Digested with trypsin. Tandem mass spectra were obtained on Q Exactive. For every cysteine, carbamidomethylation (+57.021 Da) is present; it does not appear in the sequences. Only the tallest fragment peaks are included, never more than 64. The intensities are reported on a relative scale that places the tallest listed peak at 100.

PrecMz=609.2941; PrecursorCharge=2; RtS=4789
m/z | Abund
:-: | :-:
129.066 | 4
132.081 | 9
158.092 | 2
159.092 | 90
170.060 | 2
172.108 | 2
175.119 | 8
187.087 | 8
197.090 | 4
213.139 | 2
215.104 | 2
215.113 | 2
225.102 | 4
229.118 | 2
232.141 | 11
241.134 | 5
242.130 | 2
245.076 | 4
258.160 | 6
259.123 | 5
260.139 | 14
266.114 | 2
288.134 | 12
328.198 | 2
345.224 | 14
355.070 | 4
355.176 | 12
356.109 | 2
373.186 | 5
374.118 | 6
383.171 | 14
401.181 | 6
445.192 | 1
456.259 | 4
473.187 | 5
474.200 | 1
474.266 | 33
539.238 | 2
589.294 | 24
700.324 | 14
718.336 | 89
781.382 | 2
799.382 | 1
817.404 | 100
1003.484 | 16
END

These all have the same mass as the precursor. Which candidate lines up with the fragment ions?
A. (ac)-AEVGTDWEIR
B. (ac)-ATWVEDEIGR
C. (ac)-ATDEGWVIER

B, sequence (ac)-ATWVEDEIGR.

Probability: 0.99
What each peak is:
175.119 y1
232.141 y2
345.224 y3
474.266 y4
589.294 y5
718.336 y6
817.404 y7
1003.484 y8
215.104 b2
401.181 b3
158.092 y1-NH3
215.113 y2-NH3
328.198 y3-NH3
456.259 y4-H2O
700.324 y6-H2O
197.090 b2-H2O
383.171 b3-H2O
373.186 a3
229.118 internal VE
245.076 internal ED
260.139 internal TW-CO
288.134 internal TW
356.109 internal EDE-H2O
374.118 internal EDE
473.187 internal VEDE
159.092 imm. W